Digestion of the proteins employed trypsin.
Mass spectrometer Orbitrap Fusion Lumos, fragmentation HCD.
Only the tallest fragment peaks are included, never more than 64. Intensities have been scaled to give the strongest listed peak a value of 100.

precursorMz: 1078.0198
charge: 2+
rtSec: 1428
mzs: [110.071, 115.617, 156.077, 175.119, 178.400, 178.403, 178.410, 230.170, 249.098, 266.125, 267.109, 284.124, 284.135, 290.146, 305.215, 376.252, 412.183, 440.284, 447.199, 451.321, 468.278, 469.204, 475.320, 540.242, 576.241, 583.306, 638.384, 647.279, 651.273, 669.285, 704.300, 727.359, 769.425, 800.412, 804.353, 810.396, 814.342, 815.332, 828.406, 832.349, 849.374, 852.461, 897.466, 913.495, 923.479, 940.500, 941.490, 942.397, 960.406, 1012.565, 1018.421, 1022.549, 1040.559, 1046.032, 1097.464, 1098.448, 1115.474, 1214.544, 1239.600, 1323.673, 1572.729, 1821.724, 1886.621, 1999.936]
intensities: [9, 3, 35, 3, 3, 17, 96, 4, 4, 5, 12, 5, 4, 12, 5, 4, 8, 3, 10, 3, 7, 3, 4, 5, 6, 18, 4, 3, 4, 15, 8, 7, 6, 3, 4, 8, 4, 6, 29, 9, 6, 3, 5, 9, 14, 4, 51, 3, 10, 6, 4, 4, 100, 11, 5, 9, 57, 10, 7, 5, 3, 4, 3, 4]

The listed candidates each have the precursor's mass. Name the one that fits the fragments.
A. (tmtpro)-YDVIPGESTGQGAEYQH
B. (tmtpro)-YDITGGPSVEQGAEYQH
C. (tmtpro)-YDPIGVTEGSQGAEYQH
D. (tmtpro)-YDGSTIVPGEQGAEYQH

Answer: D, (tmtpro)-YDGSTIVPGEQGAEYQH. The b and y ions that match come to 12 for A, 12 for B, 12 for C and 17 for D.

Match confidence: 0.99
Fragment matches: 1040.559 b7 | 1115.474 y10 | 941.490 b6 | 156.077 y1 | 828.406 b5 | 583.306 b2 | 923.479 b6-H2O | 267.109 y2-NH3 | 447.199 y3 | 1214.544 y11 | 110.071 immonium H | 913.495 a6 | 1098.448 y10-NH3 | 704.300 y6 | 412.183 internal-PGEQ | 810.396 b5-H2O | 468.278 b1 | 727.359 b4 | 576.241 y4 | 1012.565 a7 | 815.332 y7-NH3 | 266.125 y2-H2O | 540.242 internal-PGEQGA | 1097.464 y10-H2O | 305.215 tag ion | 284.124 internal-PGE | 1323.673 b10 | 284.135 y2 | 1022.549 b7-H2O | 1018.421 y9 | 814.342 y7-H2O | 647.279 y5 | 800.412 a5 | 1572.729 y15 | 440.284 a1 | 469.204 internal-PGEQG